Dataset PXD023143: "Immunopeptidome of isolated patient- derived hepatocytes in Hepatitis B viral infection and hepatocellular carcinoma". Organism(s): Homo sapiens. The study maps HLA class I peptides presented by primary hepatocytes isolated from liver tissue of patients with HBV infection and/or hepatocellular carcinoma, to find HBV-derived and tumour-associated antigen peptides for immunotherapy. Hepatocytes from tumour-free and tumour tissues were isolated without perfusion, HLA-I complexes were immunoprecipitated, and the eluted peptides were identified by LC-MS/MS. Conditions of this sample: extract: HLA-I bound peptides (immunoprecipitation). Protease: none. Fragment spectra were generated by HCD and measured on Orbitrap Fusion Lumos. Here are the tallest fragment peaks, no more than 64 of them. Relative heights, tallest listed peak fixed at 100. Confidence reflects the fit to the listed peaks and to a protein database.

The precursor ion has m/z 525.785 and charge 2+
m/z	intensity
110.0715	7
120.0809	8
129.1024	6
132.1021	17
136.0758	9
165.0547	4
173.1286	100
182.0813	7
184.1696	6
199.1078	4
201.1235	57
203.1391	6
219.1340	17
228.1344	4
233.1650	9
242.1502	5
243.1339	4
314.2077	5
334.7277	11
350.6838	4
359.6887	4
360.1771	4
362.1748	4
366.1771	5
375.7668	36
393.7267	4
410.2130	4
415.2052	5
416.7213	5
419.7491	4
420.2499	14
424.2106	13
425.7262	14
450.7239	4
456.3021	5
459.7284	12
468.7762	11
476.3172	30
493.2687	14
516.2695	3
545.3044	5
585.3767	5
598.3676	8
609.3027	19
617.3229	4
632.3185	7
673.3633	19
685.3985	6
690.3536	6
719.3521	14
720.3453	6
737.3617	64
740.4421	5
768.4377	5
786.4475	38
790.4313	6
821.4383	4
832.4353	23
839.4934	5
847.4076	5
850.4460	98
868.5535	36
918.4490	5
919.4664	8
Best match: SLLQRSM(ox)SL 0.99
Elemental formula: C43H79N13O15S | Calculated monoisotopic mass: 1049.5539 Da | Intensity explained: 61% | Observed mass: 1049.555 Da | Order taken from the database: S1-L2
Annotated peaks: 132.1021 is y1, 219.1340 is y2, 609.3027 is y5, 737.3617 is y6, 850.4460 is y7, 425.7262 is y7(2+), 201.1235 is b2, 314.2077 is b3, 598.3676 is b5, 685.3985 is b6, 832.4353 is b7, 416.7213 is b7(2+), 919.4664 is b8, 545.3044 is y5-CH4SO, 673.3633 is y6-CH4SO, 719.3521 is y6-H2O, 360.1771 is y6-H2O(2+), 786.4475 is y7-CH4SO, 393.7267 is y7-CH4SO(2+), 768.4377 is b7-CH4SO, 173.1286 is a2, 242.1502 is int. LQ